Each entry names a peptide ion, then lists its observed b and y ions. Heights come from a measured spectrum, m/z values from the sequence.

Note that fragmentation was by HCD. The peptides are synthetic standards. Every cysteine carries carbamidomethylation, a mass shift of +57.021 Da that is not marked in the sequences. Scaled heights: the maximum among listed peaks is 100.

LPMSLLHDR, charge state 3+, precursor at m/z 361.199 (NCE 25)
175.119 25 y1
211.144 6 b2
214.106 13 y3 2+
270.648 8 y4 2+
290.146 15 y2
327.190 12 y5 2+
342.185 4 b3
370.706 38 y6 2+
427.205 48 y3
429.217 13 b4
436.226 67 y7 2+
484.753 81 y8 2+
540.289 38 y4
542.301 4 b5
653.373 21 y5
740.405 100 y6
871.445 35 y7

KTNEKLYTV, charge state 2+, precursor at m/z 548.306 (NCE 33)
118.086 16 y1
219.134 100 y2
230.150 8 b2
237.121 15 b4 2+
357.711 2 b6 2+
382.197 6 y3
439.243 11 b7 2+
473.235 24 b4
489.766 17 b8 2+
601.330 29 b5
623.376 13 y5
714.414 28 b6
752.419 6 y6
866.462 19 y7
877.478 39 b7
967.509 30 y8
978.525 12 b8

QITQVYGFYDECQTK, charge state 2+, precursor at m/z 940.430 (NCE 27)
147.113 3 y1
242.150 23 b2
248.160 6 y2
343.198 15 b3
376.219 4 y3
471.256 13 b4
536.250 13 y4
570.325 18 b5
665.292 13 y5
733.388 5 b6
780.319 17 y6
937.478 2 b8
943.383 25 y7
1090.451 15 y8
1147.472 68 y9
1310.536 100 y10
1409.604 27 y11
1537.663 8 y12
1638.710 23 y13
1751.795 2 y14

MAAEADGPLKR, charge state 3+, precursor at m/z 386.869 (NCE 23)
175.119 4 y1
203.085 15 b2
274.122 2 b3
285.690 19 y5 2+
303.214 1 y2
343.203 2 y6 2+
378.722 17 y7 2+
443.243 19 y8 2+
478.762 90 y9 2+
513.351 3 y4
514.280 100 y10 2+
570.372 17 y5
685.399 9 y6
756.436 13 y7
885.479 3 y8